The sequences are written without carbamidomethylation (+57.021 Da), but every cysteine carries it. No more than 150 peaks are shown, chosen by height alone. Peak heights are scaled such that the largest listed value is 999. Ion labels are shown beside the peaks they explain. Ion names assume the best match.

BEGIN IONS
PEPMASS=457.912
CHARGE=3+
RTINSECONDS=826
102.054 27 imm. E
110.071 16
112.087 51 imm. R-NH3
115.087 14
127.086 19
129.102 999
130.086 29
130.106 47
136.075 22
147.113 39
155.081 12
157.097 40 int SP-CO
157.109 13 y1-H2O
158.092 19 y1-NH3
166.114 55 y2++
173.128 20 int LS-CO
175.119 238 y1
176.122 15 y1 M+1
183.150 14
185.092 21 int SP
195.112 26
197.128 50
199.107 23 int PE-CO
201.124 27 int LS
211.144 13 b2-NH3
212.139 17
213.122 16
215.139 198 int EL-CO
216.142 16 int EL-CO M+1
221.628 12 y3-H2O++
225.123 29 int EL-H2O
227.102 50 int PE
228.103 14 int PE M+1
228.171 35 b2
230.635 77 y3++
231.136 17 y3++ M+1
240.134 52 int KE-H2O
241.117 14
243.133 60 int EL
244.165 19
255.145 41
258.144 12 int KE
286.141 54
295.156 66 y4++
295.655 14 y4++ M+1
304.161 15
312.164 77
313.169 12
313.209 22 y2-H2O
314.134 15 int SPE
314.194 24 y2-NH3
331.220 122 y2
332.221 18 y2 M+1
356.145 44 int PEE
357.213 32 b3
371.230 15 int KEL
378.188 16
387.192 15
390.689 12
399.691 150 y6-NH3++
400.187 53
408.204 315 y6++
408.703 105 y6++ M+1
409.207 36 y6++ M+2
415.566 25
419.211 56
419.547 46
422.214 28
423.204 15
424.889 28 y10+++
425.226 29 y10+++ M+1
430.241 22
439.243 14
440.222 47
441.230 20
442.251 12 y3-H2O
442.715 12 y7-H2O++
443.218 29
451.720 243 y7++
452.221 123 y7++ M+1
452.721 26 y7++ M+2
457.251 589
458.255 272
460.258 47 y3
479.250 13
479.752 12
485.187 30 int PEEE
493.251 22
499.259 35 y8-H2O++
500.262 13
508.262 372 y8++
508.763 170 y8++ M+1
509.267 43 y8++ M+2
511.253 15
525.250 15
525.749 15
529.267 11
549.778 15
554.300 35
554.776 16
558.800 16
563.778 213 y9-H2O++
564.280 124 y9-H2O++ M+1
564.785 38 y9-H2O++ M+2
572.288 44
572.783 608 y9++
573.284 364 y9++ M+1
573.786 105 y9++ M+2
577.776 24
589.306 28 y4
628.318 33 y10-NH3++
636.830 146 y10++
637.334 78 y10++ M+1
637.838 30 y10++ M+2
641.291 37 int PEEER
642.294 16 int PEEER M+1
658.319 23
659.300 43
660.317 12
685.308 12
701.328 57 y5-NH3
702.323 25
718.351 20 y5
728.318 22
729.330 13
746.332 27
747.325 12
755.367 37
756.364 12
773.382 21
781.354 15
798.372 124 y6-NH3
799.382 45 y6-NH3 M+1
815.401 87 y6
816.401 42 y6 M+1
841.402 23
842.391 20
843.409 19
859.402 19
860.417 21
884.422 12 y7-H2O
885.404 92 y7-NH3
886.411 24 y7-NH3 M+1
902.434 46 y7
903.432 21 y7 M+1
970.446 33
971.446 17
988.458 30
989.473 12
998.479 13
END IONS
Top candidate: VKELSPEEERR - 0.99
Mods: none | Elemental formula: C57H98N18O21 | Calculated mass: 1370.7154 Da | Intensity explained: 61% | Backbone bonds with an ion: 10 of 10 | Precursor neutral mass: 1370.714 Da

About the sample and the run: The sample: run type: standard. Fragmentation mode: HCD. No biological sample was used; the peptides were synthesised.